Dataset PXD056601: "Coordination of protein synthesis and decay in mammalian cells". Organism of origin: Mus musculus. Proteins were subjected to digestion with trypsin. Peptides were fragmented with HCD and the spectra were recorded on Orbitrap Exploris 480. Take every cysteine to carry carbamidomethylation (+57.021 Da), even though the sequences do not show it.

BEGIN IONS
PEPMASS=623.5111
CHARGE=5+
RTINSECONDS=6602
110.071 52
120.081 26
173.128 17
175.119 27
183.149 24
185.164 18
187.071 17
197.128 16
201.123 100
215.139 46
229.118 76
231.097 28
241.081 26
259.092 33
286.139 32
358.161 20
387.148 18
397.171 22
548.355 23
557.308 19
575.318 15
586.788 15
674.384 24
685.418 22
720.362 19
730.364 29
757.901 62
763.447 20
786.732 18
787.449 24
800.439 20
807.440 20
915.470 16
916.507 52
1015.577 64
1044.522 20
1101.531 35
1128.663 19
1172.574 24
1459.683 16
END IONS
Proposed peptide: VEELGDLAQAHIQHLSEAAGEDDHFLIR, 0.90
PTMs: none
Elemental formula: C135H209N39O46
Intensity explained: 57%
Cleavages seen: 13 of 27
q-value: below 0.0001
Source protein: RAB7A-interacting MON1-CCZ1 complex subunit 1 (Rimoc1, Q8BR90)
Residues: 12-39
Neutral mass: 3112.519 Da
Order not fixed by the main ion series: V1-E2, L4-L7, A8-Q9, A10-L15, S16-A18, F25-I27
Fragment ions:
110.071: H immonium
120.081: F immonium
175.119: y1+
187.071: int GE
201.123: a2+
229.118: b2+
231.097: int EE-CO
241.081: int EE-H2O
259.092: int EE
286.139: int LGD
358.161: b3+
548.355: y4+
586.788: y10++
685.418: y5+
720.362: y19+++
786.732: y21+++
800.439: y6+
915.470: y7+
1044.522: y8+
1101.531: y9+
1172.574: y10+
1459.683: y13+